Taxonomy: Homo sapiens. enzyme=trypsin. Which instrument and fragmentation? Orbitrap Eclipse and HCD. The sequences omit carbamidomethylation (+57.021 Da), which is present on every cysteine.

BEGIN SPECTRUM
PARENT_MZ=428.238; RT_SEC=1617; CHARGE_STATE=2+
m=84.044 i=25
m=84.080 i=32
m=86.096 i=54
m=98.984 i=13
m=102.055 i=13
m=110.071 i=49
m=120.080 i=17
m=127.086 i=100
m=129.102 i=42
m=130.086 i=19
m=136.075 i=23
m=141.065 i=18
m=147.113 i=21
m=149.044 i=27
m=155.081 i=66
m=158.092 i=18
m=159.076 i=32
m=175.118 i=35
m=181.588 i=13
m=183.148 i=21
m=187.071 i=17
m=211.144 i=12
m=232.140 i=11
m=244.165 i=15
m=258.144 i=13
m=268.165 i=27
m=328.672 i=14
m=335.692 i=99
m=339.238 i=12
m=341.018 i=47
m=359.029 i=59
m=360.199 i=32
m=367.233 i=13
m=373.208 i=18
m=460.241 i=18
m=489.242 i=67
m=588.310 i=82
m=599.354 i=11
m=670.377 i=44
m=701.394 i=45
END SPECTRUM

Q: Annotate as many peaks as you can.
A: 84.04 -> imm E-H2O, 86.10 -> imm L/I, 102.06 -> imm E, 127.09 -> a2+, 155.08 -> b2+, 158.09 -> y1-NH3+, 175.12 -> y1+, 183.15 -> internal-PL-CO, 211.14 -> internal-PL, 232.14 -> y2+, 268.17 -> b3+, 339.24 -> a4+, 360.20 -> y3+, 367.23 -> b4+, 489.24 -> y4+, 588.31 -> y5+, 701.39 -> y6+

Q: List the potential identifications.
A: GPLVEQGR
Est. probability: 99%

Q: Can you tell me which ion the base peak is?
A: You are looking at a2+ at m/z 127.086, which corresponds to the first 2 residues (GP), charge 1+, minus CO.

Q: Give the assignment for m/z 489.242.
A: m/z 489.242 is labelled y4+, which refers to the last 4 residues (EQGR), charge 1+.

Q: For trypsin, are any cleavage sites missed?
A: None.

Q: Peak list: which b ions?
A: b2, b3 and b4.